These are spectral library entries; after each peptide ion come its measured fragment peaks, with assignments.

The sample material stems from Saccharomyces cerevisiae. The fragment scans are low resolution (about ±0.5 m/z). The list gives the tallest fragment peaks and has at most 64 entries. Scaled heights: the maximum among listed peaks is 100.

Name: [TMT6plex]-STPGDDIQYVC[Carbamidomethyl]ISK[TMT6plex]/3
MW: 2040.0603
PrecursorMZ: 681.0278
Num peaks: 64
361.1 5
368.9 8 y4²⁺
375.4 4
376.2 58 y1
377.2 6 y1+i
418.3 10 b2
427.2 4
458.3 7 b7²⁺
462.2 3
463.2 89 y2
463.9 6
464.5 7
499.8 4 y6²⁺
509.4 3
522.4 7 b8²⁺
555.9 7
562.0 5
564.2 7
573.7 3
576.4 23 y3
577.4 3 y3+i
593.6 8
595.2 4
599.5 3
603.3 4
603.9 66 b9²⁺
623.6 5
624.6 4
631.1 4
642.8 16
644.5 4
649.2 9
653.5 100 b10²⁺
661.7 4
662.7 3
665.9 7
669.1 17
670.3 7
671.8 14
688.0 19
690.5 3
718.5 4 y4-H2O
719.2 3
724.6 4
733.5 42 b11²⁺
735.5 5 y10²⁺
736.6 56
738.6 8
744.6 65
752.4 3
776.2 5
790.1 46 b12²⁺
802.8 17
824.6 8 b13-H2O²⁺
833.6 92 b13²⁺
835.5 14 y5
915.4 6 b7
998.7 4 y6
1043.5 12 b8
1044.5 3 b8+i
1206.5 8 b9
1207.4 3 b9+i
1305.6 12 b10
1306.5 4 b10+i
Confidence: secure

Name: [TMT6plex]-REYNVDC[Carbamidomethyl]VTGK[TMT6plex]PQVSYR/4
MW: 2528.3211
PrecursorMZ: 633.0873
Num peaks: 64
230.2 6
376.2 7
432.4 9
495.4 8
500.9 9
503.9 100 b6²⁺
516.4 7
566.7 12
569.6 9
576.3 12
577.3 8
582.5 17 y8²⁺
583.7 14
584.6 14
588.1 8
590.6 6
594.5 45 b11³⁺
599.5 44
605.0 7
606.0 8
606.9 8
608.7 13
610.1 8
611.6 16
612.4 12
613.9 21
615.3 35
617.1 21
618.1 6
619.1 6
619.8 7
621.0 22
622.3 24
624.4 32
625.5 10
626.4 9
642.2 13
651.2 6
652.2 15 y5
660.7 6
661.5 7
669.9 11
682.3 14 y10²⁺
683.0 7
702.6 10
725.5 8
731.4 15
734.4 8
743.2 6
749.4 18 y6
750.4 8 y6+i
762.6 96 y11²⁺
765.7 11
775.4 8 b4-NH3
776.5 6
785.8 10
786.6 9
791.4 41
792.3 69 b4
793.3 8 b4+i
811.5 15
819.8 13 y12²⁺
820.6 8
890.7 6
Confidence: secure

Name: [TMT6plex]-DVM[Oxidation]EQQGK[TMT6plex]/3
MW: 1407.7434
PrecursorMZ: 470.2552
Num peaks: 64
240.0 4
257.0 1
257.9 5
272.3 10
281.0 11 y3²⁺
281.8 1
296.0 5
327.7 2
328.8 2
336.4 8
345.1 8 b1 or y4²⁺
351.3 1
360.5 22 b4²⁺
361.3 7
368.1 2
369.1 21
376.2 11 y1
386.0 2
392.2 2
392.9 5
401.2 9
407.8 2
409.7 3 y5²⁺
410.5 2
415.8 12 b5-H2O²⁺
423.9 2
424.7 60 b5²⁺
432.1 2
433.2 100 y2
434.2 9 y2+i
439.1 4
443.2 2
444.0 3 b2
445.0 1
448.3 5
449.2 2
452.0 8
452.9 3
456.7 1
458.6 32
459.6 1
461.4 10
464.3 15 precursor-H2O³⁺
479.8 15 b6-H2O²⁺
487.7 2
488.7 73 b6²⁺
490.1 1
509.4 1
517.4 14 b7²⁺
543.1 1
544.1 5 y3-NH3
560.2 2
561.3 47 y3
590.1 1
591.2 30 b3
592.3 6 b3+i
672.3 2
706.5 1
719.5 1
720.2 14 b4
721.2 3 b4+i
793.3 1
848.3 13 b5
849.2 2 b5+i
Confidence: secure